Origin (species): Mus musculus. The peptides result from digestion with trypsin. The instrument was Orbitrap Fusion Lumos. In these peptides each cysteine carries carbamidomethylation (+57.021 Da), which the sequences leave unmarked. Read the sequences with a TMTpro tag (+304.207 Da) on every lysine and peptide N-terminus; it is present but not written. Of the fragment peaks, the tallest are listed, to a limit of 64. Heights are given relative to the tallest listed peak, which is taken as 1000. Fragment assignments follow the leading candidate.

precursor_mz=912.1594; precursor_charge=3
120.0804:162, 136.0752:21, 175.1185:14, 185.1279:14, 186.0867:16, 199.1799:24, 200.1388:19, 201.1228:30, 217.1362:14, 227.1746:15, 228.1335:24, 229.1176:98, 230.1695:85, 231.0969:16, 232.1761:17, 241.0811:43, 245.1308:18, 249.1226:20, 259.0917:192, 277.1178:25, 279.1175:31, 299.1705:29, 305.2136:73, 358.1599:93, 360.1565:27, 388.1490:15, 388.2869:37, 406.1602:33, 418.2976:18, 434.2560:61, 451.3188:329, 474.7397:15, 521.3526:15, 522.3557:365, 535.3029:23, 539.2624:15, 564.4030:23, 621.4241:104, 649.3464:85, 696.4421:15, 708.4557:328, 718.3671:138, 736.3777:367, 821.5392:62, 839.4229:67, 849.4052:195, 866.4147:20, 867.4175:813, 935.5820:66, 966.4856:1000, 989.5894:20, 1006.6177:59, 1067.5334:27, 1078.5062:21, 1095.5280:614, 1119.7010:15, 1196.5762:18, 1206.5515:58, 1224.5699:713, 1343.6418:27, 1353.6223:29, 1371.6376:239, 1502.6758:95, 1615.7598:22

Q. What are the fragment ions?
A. 451.3188 -> y1 +K, 522.3557 -> y2 +A, 621.4241 -> y3 +V, 708.4557 -> y4 +S, 821.5392 -> y5 +I, 935.5820 -> y6 +N, 1006.6177 -> y7 +A, 1119.7010 -> y8 +L, 434.2560 -> b1 +E, 535.3029 -> b2 +T, 649.3464 -> b3 +N, 736.3777 -> b4 +S, 867.4175 -> b5 +M, 966.4856 -> b6 +V, 1095.5280 -> b7 +E, 1224.5699 -> b8 +E, 1371.6376 -> b9 +F, 1502.6758 -> b10 +M, 1615.7598 -> b11 +L, 989.5894 -> y7-NH3, 718.3671 -> b4-H2O, 849.4052 -> b5-H2O, 1078.5062 -> b7-NH3, 1206.5515 -> b8-H2O, 1353.6223 -> b9-H2O, 839.4229 -> a5, 1067.5334 -> a7, 1196.5762 -> a8, 1343.6418 -> a9, 185.1279 -> int. LA, 186.0867 -> int. AN, 199.1799 -> int. LL-CO, 200.1388 -> int. NI-CO, 201.1228 -> int. IS, 217.1362 -> int. ML-CO, 227.1746 -> int. LL, 228.1335 -> int. NI, 229.1176 -> int. VE, 231.0969 -> int. EE-CO, 241.0811 -> int. EE-H2O, 245.1308 -> int. ML, 249.1226 -> int. EF-CO, 259.0917 -> int. EE, 277.1178 -> int. EF, 279.1175 -> int. FM, 299.1705 -> int. LAN, 358.1599 -> int. VEE, 360.1565 -> int. MVE, 388.1490 -> int. EEF-H2O, 406.1602 -> int. EEF, 120.0804 -> immonium F, 305.2136 -> intact tag

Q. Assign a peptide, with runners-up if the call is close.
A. ETNSMVEEFMLLANISVAK [0.99]

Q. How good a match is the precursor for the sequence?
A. A theoretical m/z of 912.1599 puts the error at -0.5 ppm.